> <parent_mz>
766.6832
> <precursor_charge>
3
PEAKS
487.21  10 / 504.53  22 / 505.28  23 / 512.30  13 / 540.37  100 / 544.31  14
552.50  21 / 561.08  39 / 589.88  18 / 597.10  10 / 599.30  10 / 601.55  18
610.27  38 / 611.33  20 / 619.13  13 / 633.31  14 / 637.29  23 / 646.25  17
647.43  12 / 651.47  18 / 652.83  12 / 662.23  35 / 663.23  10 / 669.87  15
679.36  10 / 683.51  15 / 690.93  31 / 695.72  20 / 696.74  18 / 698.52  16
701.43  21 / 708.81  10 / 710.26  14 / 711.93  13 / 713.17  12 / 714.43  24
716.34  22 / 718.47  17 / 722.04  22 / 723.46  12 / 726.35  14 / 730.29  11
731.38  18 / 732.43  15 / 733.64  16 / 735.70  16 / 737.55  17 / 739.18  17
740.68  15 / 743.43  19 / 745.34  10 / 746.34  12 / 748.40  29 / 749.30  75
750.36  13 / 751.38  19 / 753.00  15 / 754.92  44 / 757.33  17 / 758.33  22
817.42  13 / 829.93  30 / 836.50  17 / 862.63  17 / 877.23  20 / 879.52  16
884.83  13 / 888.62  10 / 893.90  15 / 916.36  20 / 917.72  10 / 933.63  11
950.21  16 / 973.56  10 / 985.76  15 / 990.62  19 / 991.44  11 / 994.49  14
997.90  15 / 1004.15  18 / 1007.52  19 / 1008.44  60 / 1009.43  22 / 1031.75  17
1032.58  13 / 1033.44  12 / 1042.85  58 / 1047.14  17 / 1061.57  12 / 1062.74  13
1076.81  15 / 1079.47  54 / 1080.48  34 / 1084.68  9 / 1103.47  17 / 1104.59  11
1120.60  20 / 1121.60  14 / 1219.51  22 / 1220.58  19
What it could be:
* EYTEENIQLVADGC[Propionamide]C[Carbamidomethyl]NLQK, likely
Measured neutral mass: 2297.028 Da
Labelled peaks: y(9)^2 540.37 | b(9)^2 561.08 | y(10)^2 589.88 | b(10)^2 610.27 | y(11)^2 or b(11)^2 646.25 | y(5) 662.23 | y(5) iso1 663.23 | y(6) 836.50 | y(15)^2 888.62 | b(8) 1007.52 | y(8) 1008.44 | y(8) iso1 1009.43 | y(9) 1079.47 | y(9) iso1 1080.48 | b(9) 1120.60 | b(9) iso1 1121.60 | b(10) 1219.51 | b(10) iso1 1220.58

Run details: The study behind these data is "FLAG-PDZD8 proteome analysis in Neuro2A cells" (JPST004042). The origin of the sample is Mus musculus. FLAG immunoprecipitation from whole cell extracts, SDS-PAGE with silver staining, in-gel digestion implied, shotgun LC-MS/MS on an LTQ Orbitrap. Conditions of this sample: strain: Neuro2A; material: cells; extract: anti-FLAG immunoprecipitate, SDS-PAGE separated. Digestion protease: trypsin. What were the spectra measured on? LTQ Orbitrap. Fragment m/z values are accurate only to about 0.5.